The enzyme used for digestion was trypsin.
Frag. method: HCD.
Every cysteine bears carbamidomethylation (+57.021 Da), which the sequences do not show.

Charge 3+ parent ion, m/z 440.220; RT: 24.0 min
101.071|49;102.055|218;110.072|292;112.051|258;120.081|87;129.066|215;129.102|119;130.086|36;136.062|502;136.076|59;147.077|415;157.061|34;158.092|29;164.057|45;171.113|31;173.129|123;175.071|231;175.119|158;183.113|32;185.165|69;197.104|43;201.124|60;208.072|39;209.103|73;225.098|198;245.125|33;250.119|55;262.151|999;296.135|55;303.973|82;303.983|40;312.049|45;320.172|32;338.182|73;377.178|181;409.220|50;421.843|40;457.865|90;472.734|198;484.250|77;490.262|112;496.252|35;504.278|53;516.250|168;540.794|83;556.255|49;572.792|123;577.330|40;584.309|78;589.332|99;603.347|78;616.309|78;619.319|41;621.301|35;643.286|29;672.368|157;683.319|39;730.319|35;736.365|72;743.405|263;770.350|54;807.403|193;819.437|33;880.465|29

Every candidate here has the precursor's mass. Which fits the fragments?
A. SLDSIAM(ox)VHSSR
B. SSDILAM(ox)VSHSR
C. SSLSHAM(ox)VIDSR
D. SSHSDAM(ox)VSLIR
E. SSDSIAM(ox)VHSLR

C, which is SSLSHAM(ox)VIDSR. Matched b and y ions: 4 for A, 5 for B, 13 for C, 4 for D and 4 for E.

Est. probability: 99%
Matched peaks:
* 175.119 = y1
* 262.151 = y2
* 377.178 = y3
* 490.262 = y4
* 589.332 = y5
* 736.365 = y6
* 807.403 = y7
* 472.734 = y8++
* 516.250 = y9++
* 572.792 = y10++
* 616.309 = y11++
* 175.071 = b2
* 730.319 = b7
* 158.092 = y1-NH3
* 245.125 = y2-NH3
* 672.368 = y6-CH4SO
* 743.405 = y7-CH4SO
* 880.465 = y8-CH4SO
* 484.250 = y9-CH4SO++
* 540.794 = y10-CH4SO++
* 584.309 = y11-CH4SO++
* 157.061 = b2-H2O
* 147.077 = a2
* 173.129 = internal SL-CO
* 183.113 = internal SL-H2O
* 197.104 = internal SH-CO
* 201.124 = internal SL
* 209.103 = internal HA
* 225.098 = internal SH
* 296.135 = internal SHA
* 320.172 = internal LSH-H2O
* 338.182 = internal LSH
* 409.220 = internal LSHA
* 110.072 = Imm-H